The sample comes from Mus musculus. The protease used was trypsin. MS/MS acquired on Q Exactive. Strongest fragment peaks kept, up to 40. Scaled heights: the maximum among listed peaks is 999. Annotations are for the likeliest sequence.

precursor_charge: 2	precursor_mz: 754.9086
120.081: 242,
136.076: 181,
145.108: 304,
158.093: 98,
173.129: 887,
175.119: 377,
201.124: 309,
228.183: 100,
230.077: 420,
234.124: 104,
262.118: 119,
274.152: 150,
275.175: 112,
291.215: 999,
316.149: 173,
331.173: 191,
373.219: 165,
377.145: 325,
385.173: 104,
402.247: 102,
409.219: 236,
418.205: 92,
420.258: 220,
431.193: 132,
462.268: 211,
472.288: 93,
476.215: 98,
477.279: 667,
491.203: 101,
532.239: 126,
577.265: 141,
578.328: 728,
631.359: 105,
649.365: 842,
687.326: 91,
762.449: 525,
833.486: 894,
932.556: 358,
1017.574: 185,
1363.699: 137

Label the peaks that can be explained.
291.215 is y1, 420.258 is y2, 477.279 is y3, 578.328 is y4, 649.365 is y5, 762.449 is y6, 833.486 is y7, 932.556 is y8, 201.124 is b2, 316.149 is b3, 577.265 is b5, 402.247 is y2-H2O, 631.359 is y5-H2O, 373.219 is y6-NH3^2, 173.129 is a2, 230.077 is int DN, 234.124 is int NF-CO, 262.118 is int NF, 377.145 is int DNF, 476.215 is int VDNF, 120.081 is Imm-F, 145.108 is cleaved tag

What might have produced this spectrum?
TVDNFVALATGEK[iTRAQ4plex]
Posterior probability: 99%

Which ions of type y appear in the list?
y1, y2, y3, y4, y5, y6, y7 and y8.